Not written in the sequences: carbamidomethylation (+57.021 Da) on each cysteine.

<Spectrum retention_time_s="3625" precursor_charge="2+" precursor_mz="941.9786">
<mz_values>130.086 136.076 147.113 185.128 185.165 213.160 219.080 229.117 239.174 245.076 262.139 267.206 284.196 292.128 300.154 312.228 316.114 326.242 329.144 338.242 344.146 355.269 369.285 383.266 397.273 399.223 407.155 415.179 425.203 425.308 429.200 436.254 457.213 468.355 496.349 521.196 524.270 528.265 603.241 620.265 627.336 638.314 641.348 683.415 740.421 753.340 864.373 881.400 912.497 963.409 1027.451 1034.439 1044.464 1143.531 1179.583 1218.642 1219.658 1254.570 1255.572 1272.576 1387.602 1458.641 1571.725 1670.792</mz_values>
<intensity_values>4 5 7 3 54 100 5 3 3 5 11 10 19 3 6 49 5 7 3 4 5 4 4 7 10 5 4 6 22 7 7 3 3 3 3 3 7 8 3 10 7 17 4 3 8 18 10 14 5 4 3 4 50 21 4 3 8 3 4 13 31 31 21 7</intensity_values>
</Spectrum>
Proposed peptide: VLVLADEVYQDNVYDK
Estimated probability: 0.99
Modifications: none; Molecular formula: C85H131N19O29; Theoretical neutral mass: 1881.9360 Da; Matched intensity: 83%; Bond coverage: 14 of 15; Species: Drosophila melanogaster; Order taken from the database: V1-L2
What each peak is: 130.086 [y1-NH3] | 136.076 [imm Y] | 147.113 [y1] | 185.128 [internal-LA] | 185.165 [a2] | 213.160 [b2] | 229.117 [internal-EV] | 245.076 [internal-DE] | 262.139 [y2] | 284.196 [internal-VLA] | 292.128 [internal-YQ] | 300.154 [internal-LAD] | 312.228 [b3] | 316.114 [internal-ADE] | 326.242 [internal-LVL] | 329.144 [internal-DNV] | 344.146 [internal-DEV] | 399.223 [internal-VLAD] | 407.155 [internal-YQD] | 425.203 [y3] | 425.308 [b4] | 429.200 [internal-LADE] | 468.355 [a5] | 496.349 [b5] | 521.196 [internal-YQDN] | 524.270 [y4] | 638.314 [y5] | 740.421 [b7] | 753.340 [y6] | 864.373 [y7-NH3] | 881.400 [y7] | 1044.464 [y8] | 1143.531 [y9] | 1254.570 [y10-H2O] | 1255.572 [y10-H2O M+1] | 1272.576 [y10] | 1387.602 [y11] | 1458.641 [y12] | 1571.725 [y13] | 1670.792 [y14]

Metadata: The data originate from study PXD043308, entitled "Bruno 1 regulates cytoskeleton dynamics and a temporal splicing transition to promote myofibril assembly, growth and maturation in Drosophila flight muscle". The sample originates from Drosophila melanogaster. Sample conditions: material: flight muscle. Digestion was done with trypsin. For these measurements the instrument was Q Exactive HF and fragmentation was done by HCD.